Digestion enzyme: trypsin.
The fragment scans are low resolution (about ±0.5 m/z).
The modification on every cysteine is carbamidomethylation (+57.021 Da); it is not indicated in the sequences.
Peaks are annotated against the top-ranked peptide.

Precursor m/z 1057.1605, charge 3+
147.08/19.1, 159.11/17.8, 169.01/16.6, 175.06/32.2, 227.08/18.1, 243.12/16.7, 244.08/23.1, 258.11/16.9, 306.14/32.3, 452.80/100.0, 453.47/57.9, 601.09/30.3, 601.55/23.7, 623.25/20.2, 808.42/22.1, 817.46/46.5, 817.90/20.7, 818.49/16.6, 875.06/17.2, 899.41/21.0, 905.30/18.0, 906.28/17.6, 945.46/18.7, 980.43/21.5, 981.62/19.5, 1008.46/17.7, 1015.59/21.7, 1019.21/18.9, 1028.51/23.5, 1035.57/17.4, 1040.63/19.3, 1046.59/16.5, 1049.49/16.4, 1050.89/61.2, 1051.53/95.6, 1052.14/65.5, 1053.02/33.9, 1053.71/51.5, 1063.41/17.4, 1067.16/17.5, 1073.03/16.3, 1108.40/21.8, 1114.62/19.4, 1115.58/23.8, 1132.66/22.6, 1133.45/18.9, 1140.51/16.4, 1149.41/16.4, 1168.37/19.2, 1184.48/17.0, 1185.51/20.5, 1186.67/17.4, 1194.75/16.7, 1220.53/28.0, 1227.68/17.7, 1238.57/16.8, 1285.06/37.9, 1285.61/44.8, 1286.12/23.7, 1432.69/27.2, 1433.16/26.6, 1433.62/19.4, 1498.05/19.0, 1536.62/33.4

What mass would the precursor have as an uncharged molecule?
Taking the proton mass 1.00728 off the m/z and then multiplying by 3 gives 3168.460 Da.

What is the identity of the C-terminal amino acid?
Arginine, symbol R.

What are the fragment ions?
175.06: y1 | 306.14: y2 | 817.46: y6 | 452.80: y7 2+ | 1132.66: y9 | 623.25: y10 2+ | 817.90: y13 2+ | 875.06: y14 2+ | 1140.51: y19 2+ | 1220.53: y20 2+ | 1285.06: y21 2+ | 1028.51: y25 3+ | 244.08: b2 | 1108.40: b9 | 1536.62: b13 | 1432.69: b24 2+ | 1498.05: b25 2+ | 1114.62: y9-H2O | 1115.58: y9-NH3 | 1227.68: y10-H2O | 227.08: b2-NH3 | 1067.16: y18 2+ or b18-H2O 2+ | 1051.53: prec-H2O 3+

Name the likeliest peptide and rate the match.
SRELDECFAQANDQMEILDSLIREMR (secure)

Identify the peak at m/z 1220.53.
Assignment for m/z 1220.53: y20 2+, i.e. the last 20 residues (CFAQANDQMEILDSLIREMR), charge 2+.

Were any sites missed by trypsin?
Missed cleavages: 2; C-terminal to R2 and R23.

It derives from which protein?
Desmoplakin (DSP, P15924), residues 104 to 129.